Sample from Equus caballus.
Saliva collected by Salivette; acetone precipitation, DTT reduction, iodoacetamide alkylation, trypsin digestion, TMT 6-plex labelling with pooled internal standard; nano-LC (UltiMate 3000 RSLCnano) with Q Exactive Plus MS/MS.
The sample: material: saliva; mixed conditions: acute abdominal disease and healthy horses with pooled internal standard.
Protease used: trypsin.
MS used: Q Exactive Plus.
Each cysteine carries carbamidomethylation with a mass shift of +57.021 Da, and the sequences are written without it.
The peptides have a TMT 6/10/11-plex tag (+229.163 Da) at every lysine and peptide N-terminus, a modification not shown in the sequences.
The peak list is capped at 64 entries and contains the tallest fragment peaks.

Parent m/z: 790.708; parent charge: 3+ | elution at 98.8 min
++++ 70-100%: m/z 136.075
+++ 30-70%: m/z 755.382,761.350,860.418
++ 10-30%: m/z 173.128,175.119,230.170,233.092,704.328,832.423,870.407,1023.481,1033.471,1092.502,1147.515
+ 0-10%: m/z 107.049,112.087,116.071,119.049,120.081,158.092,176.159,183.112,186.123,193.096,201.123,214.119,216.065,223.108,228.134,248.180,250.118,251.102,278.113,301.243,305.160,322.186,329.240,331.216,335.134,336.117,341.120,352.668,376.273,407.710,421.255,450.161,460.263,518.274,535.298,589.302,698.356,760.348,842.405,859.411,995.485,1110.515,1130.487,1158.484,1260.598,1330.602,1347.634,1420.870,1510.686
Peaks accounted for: y_1 +R at 175.119, y_2 +F at 322.186, y_3 +V at 421.255, y_4 +N at 535.298, y_5 +Y at 698.356, y_6 +G at 755.382, y_7 +D at 870.407, y_8 +Y at 1033.471, y_9 +N at 1147.515, y_10 +L at 1260.598, y_11 +S at 1347.634, y_12 +Y at 1510.686, b_1 +T at 331.216, b_2 +E at 460.263, b_3 +E at 589.302, b_4 +D at 704.328, b_5 +G at 761.350, b_6 +V at 860.418, b_7 +Y at 1023.481, b_8 +S at 1110.515, y_1-NH3 at 158.092, y_2-NH3 at 305.160, y_4-NH3 at 518.274, y_9-NH3 at 1130.487, y_11-NH3 at 1330.602, b_6-H2O at 842.405, b_8-H2O at 1092.502, a_6 at 832.423, a_7 at 995.485, int(SL-CO) at 173.128, int(SL-H2O) at 183.112, int(NV-CO) at 186.123, int(SL) at 201.123, int(NV) at 214.119, int(YS-CO) at 223.108, int(LN) at 228.134, int(YS-H2O) at 233.092, int(NY-CO) at 250.118, int(YS) at 251.102, int(NY) at 278.113, int(GYN) at 335.134, int(YDG) at 336.117, int(NYDG) at 450.161, imm R-NH3 at 112.087, imm F at 120.081, imm Y at 136.075, intact tag at 230.170
Best match: TEEDGVYSLNYDGYNVFR
ID confidence: 0.99
Intensity explained: 92%
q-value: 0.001
Protein: Major allergen Equ c 1 (Q95182)
Position in protein: 93-110
Taxon: Equus caballus
Measured neutral mass: 2369.102 Da